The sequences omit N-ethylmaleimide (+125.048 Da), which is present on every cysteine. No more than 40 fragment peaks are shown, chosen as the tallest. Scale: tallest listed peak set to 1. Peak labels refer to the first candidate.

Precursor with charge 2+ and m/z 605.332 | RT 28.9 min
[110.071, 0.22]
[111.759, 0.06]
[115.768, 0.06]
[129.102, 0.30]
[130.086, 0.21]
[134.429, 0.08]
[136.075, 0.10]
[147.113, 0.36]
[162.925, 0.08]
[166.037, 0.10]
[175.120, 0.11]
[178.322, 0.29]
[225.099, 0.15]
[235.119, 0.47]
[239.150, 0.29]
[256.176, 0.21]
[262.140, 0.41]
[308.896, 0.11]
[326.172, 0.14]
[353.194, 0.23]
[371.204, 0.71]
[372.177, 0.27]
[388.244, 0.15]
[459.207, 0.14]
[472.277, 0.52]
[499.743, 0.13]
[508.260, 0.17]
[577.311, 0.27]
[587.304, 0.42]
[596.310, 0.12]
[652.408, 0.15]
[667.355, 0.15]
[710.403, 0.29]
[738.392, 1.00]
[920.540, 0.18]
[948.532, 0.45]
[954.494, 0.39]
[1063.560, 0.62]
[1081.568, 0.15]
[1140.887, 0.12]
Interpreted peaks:
| m/z | ion |
|---|---|
| 129.102 | y1-H2O |
| 130.086 | y1-NH3 |
| 147.113 | y1 |
| 239.150 | b2-NH3 |
| 256.176 | b2 |
| 262.140 | y2 |
| 326.172 | internal PLD |
| 472.277 | y4 |
| 596.310 | b6 |
| 667.355 | b7 |
| 738.392 | b8 |
| 948.532 | b10 |
| 954.494 | y10 |
| 1063.560 | b11 |
Match: VRPGEGAAPLDK
Confidence: 99%
Elemental formula: C52H88N16O17
Monoisotopic mass: 1208.6513 Da
Intensity explained: 50%
Neutral mass: 1208.649 Da

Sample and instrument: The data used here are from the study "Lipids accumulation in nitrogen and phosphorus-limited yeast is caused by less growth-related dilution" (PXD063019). Organisms in this study: Yarrowia lipolytica and Rhodotorula toruloides. Conditions of this sample: strain: IFO0880; material: cells; method: label-free data-dependent acquisition, Orbitrap Fusion Lumos. Proteolysis was carried out with trypsin. Ion dissociation was performed by HCD.